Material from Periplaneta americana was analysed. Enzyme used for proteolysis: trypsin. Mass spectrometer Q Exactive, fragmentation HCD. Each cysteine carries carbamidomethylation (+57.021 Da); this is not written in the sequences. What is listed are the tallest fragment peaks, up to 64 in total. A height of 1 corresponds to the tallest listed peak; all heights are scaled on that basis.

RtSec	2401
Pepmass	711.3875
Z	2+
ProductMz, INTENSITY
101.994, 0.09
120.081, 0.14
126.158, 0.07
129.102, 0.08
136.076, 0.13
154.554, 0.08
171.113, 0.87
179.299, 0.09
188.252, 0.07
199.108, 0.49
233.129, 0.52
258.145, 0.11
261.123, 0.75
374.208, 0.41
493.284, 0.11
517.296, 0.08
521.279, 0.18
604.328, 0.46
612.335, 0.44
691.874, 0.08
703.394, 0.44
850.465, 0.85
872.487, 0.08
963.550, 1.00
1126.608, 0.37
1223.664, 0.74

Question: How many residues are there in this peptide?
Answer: 12 residues long.

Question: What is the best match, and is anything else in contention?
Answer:
1. PTPYLFVSLEQK (secure)

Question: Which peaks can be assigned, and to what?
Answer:
- 120.081: imm(F)
- 129.102: y1-H2O
- 136.076: imm(Y)
- 171.113: a2
- 199.108: b2
- 233.129: internal PY-CO
- 258.145: y2-NH3
- 261.123: internal PY
- 374.208: internal PYL
- 517.296: y4
- 604.328: y5
- 612.335: y10^2
- 703.394: y6
- 850.465: y7
- 963.550: y8
- 1126.608: y9
- 1223.664: y10

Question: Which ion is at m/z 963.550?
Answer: That peak, m/z 963.550, is y8: the last 8 residues (LFVSLEQK), charge 1+.

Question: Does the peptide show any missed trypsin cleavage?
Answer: No site was missed.

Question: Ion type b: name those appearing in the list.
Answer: b2.

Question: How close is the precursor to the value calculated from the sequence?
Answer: The m/z should be 711.3874 in theory, so the error is +0.2 ppm.